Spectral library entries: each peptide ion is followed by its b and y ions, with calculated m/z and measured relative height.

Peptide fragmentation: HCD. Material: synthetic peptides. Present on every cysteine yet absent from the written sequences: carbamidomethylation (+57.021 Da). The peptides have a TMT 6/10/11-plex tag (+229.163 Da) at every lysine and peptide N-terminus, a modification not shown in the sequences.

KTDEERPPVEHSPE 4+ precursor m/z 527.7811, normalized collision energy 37
peak 148.060 I=5 [y1]
peak 245.113 I=100 [y2]
peak 294.218 I=3 [b1++]
peak 332.145 I=8 [y3]
peak 344.742 I=1 [b2++]
peak 402.255 I=21 [b3++]
peak 406.568 I=7 [b6+++]
peak 438.919 I=2 [b7+++]
peak 466.776 I=10 [b4++]
peak 504.293 I=6 [b9+++]
peak 531.298 I=5 [b5++]
peak 547.307 I=71 [b10+++]
peak 592.993 I=49 [b11+++]
peak 609.348 I=5 [b6++]
peak 622.004 I=28 [b12+++]
peak 755.935 I=4 [b9++]
peak 803.503 I=2 [b3]
peak 820.456 I=24 [b10++]

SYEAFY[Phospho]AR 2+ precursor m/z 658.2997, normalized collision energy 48
peak 175.119 I=100 [y1]
peak 246.156 I=17 [y2]
peak 317.202 I=44 [b1]
peak 480.266 I=21 [b2]
peak 489.186 I=7 [y3]
peak 609.308 I=62 [b3]
peak 636.254 I=4 [y4]
peak 680.345 I=41 [b4]
peak 707.291 I=11 [y5]
peak 827.414 I=8 [b5]
peak 836.334 I=1 [y6]
peak 999.397 I=2 [y7]

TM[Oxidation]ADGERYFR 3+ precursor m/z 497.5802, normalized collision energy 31
peak 175.119 I=6 [y1]
peak 321.180 I=9 [y4++]
peak 414.212 I=100 [y6++]
peak 478.253 I=3 [b2]
peak 485.251 I=3 [y3]
peak 664.317 I=14 [b4]

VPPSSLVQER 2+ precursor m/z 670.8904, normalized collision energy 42
peak 175.119 I=57 [y1]
peak 304.162 I=10 [y2]
peak 329.239 I=100 [b1]
peak 426.291 I=4 [b2]
peak 432.220 I=11 [y3]
peak 458.248 I=8 [y8++]
peak 506.775 I=9 [y9++]
peak 531.289 I=14 [y4]
peak 610.376 I=3 [b4]
peak 644.373 I=7 [y5]
peak 697.408 I=13 [b5]
peak 731.405 I=15 [y6]
peak 810.492 I=8 [b6]
peak 818.437 I=26 [y7]
peak 909.561 I=2 [b7]
peak 915.489 I=36 [y8]
peak 1012.542 I=84 [y9]

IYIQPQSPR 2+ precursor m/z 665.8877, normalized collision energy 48
peak 175.119 I=25 [y1]
peak 272.172 I=30 [y2]
peak 343.254 I=76 [b1]
peak 359.204 I=9 [y3]
peak 487.262 I=2 [y4]
peak 506.318 I=100 [b2]
peak 584.315 I=23 [y5]
peak 619.402 I=42 [b3]
peak 712.374 I=4 [y6]
peak 747.460 I=23 [b4]
peak 825.458 I=6 [y7]
peak 988.521 I=8 [y8]

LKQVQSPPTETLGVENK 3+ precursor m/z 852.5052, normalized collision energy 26
peak 376.276 I=7 [y1]
peak 464.323 I=6 [b4++]
peak 490.319 I=16 [y2]
peak 528.352 I=27 [b5++]
peak 571.869 I=56 [b6++]
peak 619.361 I=31 [y3]
peak 620.395 I=17 [b7++]
peak 707.393 I=100 [y11++]
peak 718.430 I=11 [y4]
peak 719.445 I=21 [b9++]
peak 750.909 I=12 [y12++]
peak 775.451 I=51 [y5]
peak 783.966 I=28 [b10++]
peak 834.490 I=41 [b11++]
peak 888.535 I=16 [y6]
peak 891.032 I=51 [b12++]
peak 919.543 I=31 [b13++]
peak 969.077 I=23 [b14++]
peak 989.583 I=14 [y7]
peak 1055.698 I=11 [b5]
peak 1118.625 I=11 [y8]
peak 1316.726 I=14 [y10]

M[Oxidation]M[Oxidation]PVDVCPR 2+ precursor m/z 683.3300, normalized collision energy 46
peak 175.119 I=10 [y1]
peak 272.172 I=21 [y2]
peak 377.206 I=6 [b1]
peak 432.202 I=7 [y3]
peak 524.241 I=3 [b2]
peak 531.271 I=100 [y4]
peak 646.298 I=7 [y5]
peak 745.366 I=3 [y6]
peak 835.389 I=1 [b5]
peak 842.419 I=27 [y7]

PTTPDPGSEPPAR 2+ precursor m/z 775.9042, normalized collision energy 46
peak 175.119 I=27 [y1]
peak 246.156 I=2 [y2]
peak 327.223 I=1 [b1]
peak 343.209 I=7 [y3]
peak 428.271 I=19 [b2]
peak 440.262 I=100 [y4]
peak 529.318 I=14 [b3]
peak 569.304 I=1 [y5]
peak 656.336 I=1 [y6]
peak 713.358 I=2 [y7]
peak 741.398 I=25 [b5]
peak 810.410 I=68 [y8]
peak 895.472 I=2 [b7]
peak 1022.490 I=1 [y10]

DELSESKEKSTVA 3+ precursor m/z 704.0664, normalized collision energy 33
peak 345.197 I=100 [b1]
peak 474.240 I=84 [b2]
peak 587.324 I=56 [b3]
peak 610.884 I=12 [y7++]
peak 624.348 I=26 [b7++]
peak 654.400 I=91 [y8++]
peak 688.869 I=54 [b8++]
peak 718.922 I=14 [y9++]
peak 734.461 I=40 [y5]
peak 762.438 I=32 [y10++]
peak 803.398 I=44 [b5]
peak 818.980 I=53 [y11++]
peak 863.504 I=26 [y6]
peak 883.501 I=81 [y12++]
peak 890.430 I=14 [b6]
peak 911.014 I=12 [b10++]

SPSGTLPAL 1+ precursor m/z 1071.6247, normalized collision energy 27
peak 300.192 I=5 [y3]
peak 317.202 I=11 [b1]
peak 413.276 I=2 [y4]
peak 501.287 I=5 [b3]
peak 558.308 I=4 [b4]
peak 659.356 I=28 [b5]
peak 755.430 I=22 [y8]
peak 772.440 I=100 [b6]
peak 869.493 I=3 [b7]
peak 940.530 I=14 [b8]

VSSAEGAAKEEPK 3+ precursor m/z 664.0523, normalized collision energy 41
peak 329.239 I=30 [b1]
peak 376.276 I=47 [y1]
peak 416.271 I=15 [b2]
peak 473.328 I=100 [y2]
peak 503.303 I=16 [b3]
peak 544.839 I=5 [y5++]
peak 574.340 I=11 [b4]
peak 602.371 I=13 [y3]
peak 630.372 I=5 [b9++]
peak 644.387 I=19 [y8++]
peak 694.893 I=17 [b10++]
peak 703.382 I=20 [b5]
peak 731.414 I=14 [y4]
peak 759.414 I=14 [b11++]
peak 760.404 I=15 [b6]
peak 831.441 I=34 [b7]
peak 902.478 I=12 [b8]

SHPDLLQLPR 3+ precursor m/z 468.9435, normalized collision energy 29
peak 175.119 I=9 [y1]
peak 227.634 I=6 [b2++]
peak 272.172 I=13 [y2]
peak 317.202 I=12 [b1]
peak 333.674 I=100 [b4++]
peak 385.256 I=19 [y3]
peak 390.216 I=43 [b5++]
peak 446.758 I=14 [b6++]
peak 454.261 I=81 [b2]
peak 476.285 I=48 [y8++]
peak 510.787 I=9 [b7++]
peak 513.314 I=53 [y4]
peak 626.398 I=41 [y5]
peak 666.341 I=6 [b4]
peak 739.482 I=40 [y6]
peak 779.425 I=3 [b5]
peak 854.509 I=26 [y7]
peak 892.509 I=2 [b6]
peak 951.562 I=4 [y8]